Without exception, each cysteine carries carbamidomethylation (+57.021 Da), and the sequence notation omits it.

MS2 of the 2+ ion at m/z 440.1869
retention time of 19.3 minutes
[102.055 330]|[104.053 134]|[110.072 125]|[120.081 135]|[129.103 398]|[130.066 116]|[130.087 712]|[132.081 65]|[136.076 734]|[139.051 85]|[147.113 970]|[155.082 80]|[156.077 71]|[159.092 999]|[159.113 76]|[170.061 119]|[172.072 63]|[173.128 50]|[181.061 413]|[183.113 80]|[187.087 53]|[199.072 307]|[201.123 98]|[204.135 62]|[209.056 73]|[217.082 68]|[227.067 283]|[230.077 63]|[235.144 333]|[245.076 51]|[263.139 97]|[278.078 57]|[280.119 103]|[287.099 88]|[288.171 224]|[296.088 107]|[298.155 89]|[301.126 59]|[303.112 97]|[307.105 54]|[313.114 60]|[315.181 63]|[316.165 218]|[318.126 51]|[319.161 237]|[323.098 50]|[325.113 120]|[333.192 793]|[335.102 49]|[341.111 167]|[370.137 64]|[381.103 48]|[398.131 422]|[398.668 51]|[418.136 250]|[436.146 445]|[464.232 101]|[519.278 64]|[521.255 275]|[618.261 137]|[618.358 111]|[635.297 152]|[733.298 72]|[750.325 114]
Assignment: EDNGMWK 99%
Formula: C37H54N10O13S | Precursor error: -0.0 ppm | Matched intensity: 57% | Bonds covered: 6 of 6 | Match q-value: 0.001 | Measured neutral mass: 878.359 Da | Order not shown by the fragments: none
Peaks accounted for:
mz,ion
159.092,W immonium
147.113,y1
333.192,y2
130.087,y1-NH3
398.131,b4-H2O
129.103,y1-H2O
102.055,a1
227.067,b2-H2O
521.255,y4
418.136,internal DNGM
316.165,y2-NH3
341.111,b3-H2O
635.297,y5
104.053,M immonium
750.325,y6
464.232,y3
303.112,internal NGM
287.099,internal DNG
733.298,y6-NH3
217.082,a2
172.072,internal NG
230.077,internal DN
315.181,y2-H2O
245.076,b2
318.126,internal MW

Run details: Peptides were produced with trypsin as the protease. Spectra from Q Exactive HF, fragmentation method HCD.